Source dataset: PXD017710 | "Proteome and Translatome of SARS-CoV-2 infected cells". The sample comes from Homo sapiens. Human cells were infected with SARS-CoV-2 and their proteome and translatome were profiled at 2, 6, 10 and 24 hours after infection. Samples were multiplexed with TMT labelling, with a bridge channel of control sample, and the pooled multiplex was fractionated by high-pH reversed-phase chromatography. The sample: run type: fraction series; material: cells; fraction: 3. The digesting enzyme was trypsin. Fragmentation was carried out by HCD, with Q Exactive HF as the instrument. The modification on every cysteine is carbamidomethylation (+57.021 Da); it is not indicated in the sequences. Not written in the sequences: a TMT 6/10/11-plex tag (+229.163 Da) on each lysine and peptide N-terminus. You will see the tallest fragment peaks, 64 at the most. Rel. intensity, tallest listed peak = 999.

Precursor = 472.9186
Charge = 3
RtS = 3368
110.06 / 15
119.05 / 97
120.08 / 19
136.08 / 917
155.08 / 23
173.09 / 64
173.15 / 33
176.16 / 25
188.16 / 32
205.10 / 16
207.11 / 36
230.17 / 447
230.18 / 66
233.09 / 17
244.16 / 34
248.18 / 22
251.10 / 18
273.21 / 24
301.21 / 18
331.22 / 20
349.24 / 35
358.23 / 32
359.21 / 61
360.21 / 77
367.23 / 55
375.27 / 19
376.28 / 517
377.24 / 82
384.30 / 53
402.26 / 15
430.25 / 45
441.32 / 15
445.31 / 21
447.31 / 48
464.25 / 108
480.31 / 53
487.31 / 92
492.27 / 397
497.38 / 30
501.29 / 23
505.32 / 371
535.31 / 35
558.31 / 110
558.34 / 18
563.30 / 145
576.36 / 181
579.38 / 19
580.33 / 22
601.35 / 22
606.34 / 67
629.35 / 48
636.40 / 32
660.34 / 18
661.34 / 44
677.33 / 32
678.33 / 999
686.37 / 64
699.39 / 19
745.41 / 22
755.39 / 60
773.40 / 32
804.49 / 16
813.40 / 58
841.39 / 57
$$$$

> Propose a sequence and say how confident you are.
* FDADYAEK [high]

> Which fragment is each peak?
376.28 y1, 505.32 y2, 576.36 y3, 377.24 b1, 492.27 b2, 563.30 b3, 678.33 b4, 841.39 b5, 487.31 y2-H2O, 244.16 y2-H2O++, 558.34 y3-H2O, 349.24 a1, 535.31 a3, 813.40 a5, 120.08 imm F, 136.08 imm Y, 230.17 tag ion

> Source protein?
Sulfotransferase 1A1 (SULT1A1, P50225), residues 276 to 283; the same sequence is also encoded elsewhere (other genes: 1).